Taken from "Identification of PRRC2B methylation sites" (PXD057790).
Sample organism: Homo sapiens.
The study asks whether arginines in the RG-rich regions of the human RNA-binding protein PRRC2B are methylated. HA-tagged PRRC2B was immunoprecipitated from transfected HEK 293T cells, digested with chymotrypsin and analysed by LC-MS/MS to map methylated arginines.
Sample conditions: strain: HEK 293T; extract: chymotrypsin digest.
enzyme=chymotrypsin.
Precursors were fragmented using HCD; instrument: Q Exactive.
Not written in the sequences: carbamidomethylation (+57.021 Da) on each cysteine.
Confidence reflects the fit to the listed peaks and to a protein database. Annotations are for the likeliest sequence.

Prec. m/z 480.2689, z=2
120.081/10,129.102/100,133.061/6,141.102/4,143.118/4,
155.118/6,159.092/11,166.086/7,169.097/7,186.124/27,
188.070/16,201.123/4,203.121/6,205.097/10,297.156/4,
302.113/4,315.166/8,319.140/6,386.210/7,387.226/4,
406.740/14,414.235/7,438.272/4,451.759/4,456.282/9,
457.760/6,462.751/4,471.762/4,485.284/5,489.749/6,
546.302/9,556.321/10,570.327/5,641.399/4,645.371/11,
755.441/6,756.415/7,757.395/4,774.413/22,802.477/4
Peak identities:
186.12  b2
774.41  y6
159.09  imm. W
645.37  y5
205.10  y1
546.30  y4
456.28  int. EVKV
315.17  b3
414.24  b4
169.10  b2-NH3
319.14  y2
755.44  b7
302.11  y2-NH3
297.16  b3-H2O
451.76  y7++
641.40  b6
Peptide call: GKEVKVNW, 99%
Calculated mass: 958.5236 Da
Mass error: -0.4 ppm
Bond coverage: 6 of 7
Order not shown by the fragments: K5-V6